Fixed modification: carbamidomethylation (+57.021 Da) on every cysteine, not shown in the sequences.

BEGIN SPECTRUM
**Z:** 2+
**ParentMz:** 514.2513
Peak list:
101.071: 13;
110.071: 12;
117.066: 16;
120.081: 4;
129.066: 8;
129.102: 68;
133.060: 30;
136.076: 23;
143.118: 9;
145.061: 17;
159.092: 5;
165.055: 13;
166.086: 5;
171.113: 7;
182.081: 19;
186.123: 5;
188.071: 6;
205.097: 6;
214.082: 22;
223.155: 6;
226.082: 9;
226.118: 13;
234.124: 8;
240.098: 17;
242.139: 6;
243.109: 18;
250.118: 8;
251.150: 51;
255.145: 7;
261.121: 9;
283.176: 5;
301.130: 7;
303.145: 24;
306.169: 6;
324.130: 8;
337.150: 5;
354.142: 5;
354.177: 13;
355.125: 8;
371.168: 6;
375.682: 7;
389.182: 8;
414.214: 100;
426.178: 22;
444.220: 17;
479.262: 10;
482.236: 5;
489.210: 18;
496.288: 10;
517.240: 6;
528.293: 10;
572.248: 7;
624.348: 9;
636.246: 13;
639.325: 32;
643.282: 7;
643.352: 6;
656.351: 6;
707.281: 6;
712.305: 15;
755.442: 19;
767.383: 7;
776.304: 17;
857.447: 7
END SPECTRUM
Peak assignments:
101.071 → imm(Q)
110.071 → imm(H)
133.060 → y1
136.076 → imm(Y)
223.155 → a2
243.109 → y2-18
251.150 → b2
261.121 → y2
354.177 → internal-PQQ
371.168 → y3-18
375.682 → b6-17^2
389.182 → y3
414.214 → b3
482.236 → internal-PQQQ
517.240 → y4
639.325 → b5
767.383 → b6
Call: LHYPQQQN
Estimated probability: 99%
Could also be: -
PTMs: none
Formula: C45H66N14O14
Theoretical neutral mass: 1026.4883 Da
Precursor mass error: -0.2 ppm
Intensity explained: 39%
Cleavages seen: 6 of 7
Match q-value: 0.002
Measured neutral mass: 1026.488 Da
Specificity: one end was not made by the enzyme
Residues the ladder does not order: L1-H2

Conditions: Source organism: Caenorhabditis elegans. Experimental condition: strain: syp-4::ha(ie29); gfp::cosa-1(meIs8); genotype: HA-tagged SYP-4, GFP-tagged COSA-1; material: meiotic nuclei from germline; time: young adult (48 hours after L1); medium: peptone-enriched nematode growth medium with E. coli OP50; treatment: bait: anti-HA antibody (SYP-4::HA); extract: anti-HA immunoprecipitation, in-gel digestion. Protease: chymotrypsin.